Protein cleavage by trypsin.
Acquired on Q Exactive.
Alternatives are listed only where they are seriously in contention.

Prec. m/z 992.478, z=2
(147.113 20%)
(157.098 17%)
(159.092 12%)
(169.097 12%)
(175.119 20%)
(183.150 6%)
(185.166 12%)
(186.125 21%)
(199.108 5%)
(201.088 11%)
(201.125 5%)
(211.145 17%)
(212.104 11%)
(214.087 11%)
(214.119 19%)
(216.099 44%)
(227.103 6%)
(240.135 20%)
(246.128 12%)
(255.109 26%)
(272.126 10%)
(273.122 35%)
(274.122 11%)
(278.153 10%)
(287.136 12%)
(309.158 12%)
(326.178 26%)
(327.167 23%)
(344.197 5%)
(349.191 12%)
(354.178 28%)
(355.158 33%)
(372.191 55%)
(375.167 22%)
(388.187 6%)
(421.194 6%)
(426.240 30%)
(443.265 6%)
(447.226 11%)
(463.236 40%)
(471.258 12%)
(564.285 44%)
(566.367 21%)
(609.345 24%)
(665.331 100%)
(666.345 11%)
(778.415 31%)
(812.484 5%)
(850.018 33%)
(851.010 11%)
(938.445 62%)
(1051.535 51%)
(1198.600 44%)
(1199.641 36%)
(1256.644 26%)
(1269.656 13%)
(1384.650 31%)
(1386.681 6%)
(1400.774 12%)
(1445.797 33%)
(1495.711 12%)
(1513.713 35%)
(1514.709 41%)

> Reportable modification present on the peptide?
Yes, the peptide carries carbamidomethylation on C11.

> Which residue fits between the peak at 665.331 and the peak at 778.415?
The separation is 113.084, consistent with leucine or isoleucine (L/I) at residue mass 113.084.

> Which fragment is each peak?
665.331,y6+
938.445,y8+
372.191,b4+
1051.535,y9+
216.099,int. TN
1198.600,y10+
564.285,y5+
1514.709,y13+ isotope
463.236,y4+
1513.713,y13+
273.122,int. GTN
355.158,b4-NH3+
778.415,y7+
1384.650,y12+
354.178,b4-H2O+
255.109,int. GTN-H2O
186.125,int. NV-CO
147.113,y1+
240.135,b3-H2O+
214.119,int. NV
157.098,b2+
1269.656,y11+
349.191,y3+
471.258,b5+
1495.711,y13-H2O+
246.128,int. LC[+57.0215]-CO
287.136,int. TNA
274.122,int. LC[+57.0215]
447.226,int. DAFL
278.153,y2+
421.194,int. FLC[+57.0215]
443.265,a5+
388.187,int. TTNA

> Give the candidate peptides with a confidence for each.
VGTNVEDAFLC[+57.0215]ITTNAMK
ID confidence: high

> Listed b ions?
b2, b4 and b5.